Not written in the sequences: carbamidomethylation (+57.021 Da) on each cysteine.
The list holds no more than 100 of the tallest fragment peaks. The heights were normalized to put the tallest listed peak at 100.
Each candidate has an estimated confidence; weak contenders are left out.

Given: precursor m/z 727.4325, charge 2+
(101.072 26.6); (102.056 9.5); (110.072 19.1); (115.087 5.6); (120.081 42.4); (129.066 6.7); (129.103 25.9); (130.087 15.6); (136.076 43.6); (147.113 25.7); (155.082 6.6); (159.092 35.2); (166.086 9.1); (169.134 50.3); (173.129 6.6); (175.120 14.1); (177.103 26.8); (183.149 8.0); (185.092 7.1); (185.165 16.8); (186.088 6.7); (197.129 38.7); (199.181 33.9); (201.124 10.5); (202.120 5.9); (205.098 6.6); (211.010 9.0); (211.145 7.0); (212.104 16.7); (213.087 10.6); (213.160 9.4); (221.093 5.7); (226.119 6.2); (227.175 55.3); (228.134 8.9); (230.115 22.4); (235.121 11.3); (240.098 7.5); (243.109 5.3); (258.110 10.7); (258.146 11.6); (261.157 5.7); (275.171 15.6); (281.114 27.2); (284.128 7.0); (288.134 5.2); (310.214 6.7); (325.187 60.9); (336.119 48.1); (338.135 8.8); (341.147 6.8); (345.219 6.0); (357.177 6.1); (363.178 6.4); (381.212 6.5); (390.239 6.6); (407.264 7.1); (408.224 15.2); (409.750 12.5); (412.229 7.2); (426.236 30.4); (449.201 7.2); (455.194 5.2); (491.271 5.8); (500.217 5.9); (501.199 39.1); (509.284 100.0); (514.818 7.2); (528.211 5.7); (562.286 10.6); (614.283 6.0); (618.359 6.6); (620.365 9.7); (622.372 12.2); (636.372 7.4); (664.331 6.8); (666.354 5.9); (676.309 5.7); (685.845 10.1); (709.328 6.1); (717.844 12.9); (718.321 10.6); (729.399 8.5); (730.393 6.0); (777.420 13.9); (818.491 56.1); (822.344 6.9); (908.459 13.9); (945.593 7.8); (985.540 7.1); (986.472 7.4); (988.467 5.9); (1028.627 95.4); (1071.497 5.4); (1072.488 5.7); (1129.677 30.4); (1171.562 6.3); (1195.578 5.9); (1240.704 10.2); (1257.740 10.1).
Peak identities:
147.113	y(1)
275.171	y(2)
412.229	y(3)
509.284	y(4)
622.372	y(5)
818.491	y(7)
409.750	y(7)^2+
1028.627	y(9)
514.818	y(9)^2+
1129.677	y(10)
1257.740	y(11)
197.129	b(2)
325.187	b(3)
426.236	b(4)
636.372	b(6)
129.103	y(1)-H2O
130.087	y(1)-NH3
258.146	y(2)-NH3
491.271	y(4)-H2O
1240.704	y(11)-NH3
620.365	y(11)-H2O^2+
408.224	b(4)-H2O
618.359	b(6)-H2O
169.134	a(2)
183.149	int(PL-CO)
185.165	int(VI-CO)
202.120	int(QT-CO)
211.145	int(PL)
212.104	int(QT-H2O)
213.160	int(VI)
228.134	int(VQ)
230.115	int(QT)
235.121	int(PH)
310.214	int(LPV)
363.178	int(PHQ)
407.264	int(PLPV)
101.072	Q immonium
110.072	H immonium
Candidates:
  PVQTPLPVIPHQK (near certain)
Modifications: none
Cleavages seen: 9 of 12
Source protein: LIM domain-binding protein 3 (LDB3, O75112)
Location: 95-107
Termini: one end was not made by the enzyme

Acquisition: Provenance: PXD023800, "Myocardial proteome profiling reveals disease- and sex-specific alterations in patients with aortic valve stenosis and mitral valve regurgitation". Source species: Homo sapiens. Experimental condition: run type: pooled QC; method: Q Exactive HF-X, label-free data-dependent acquisition, unfractionated. The digestion used trypsin. Fragmentation by HCD.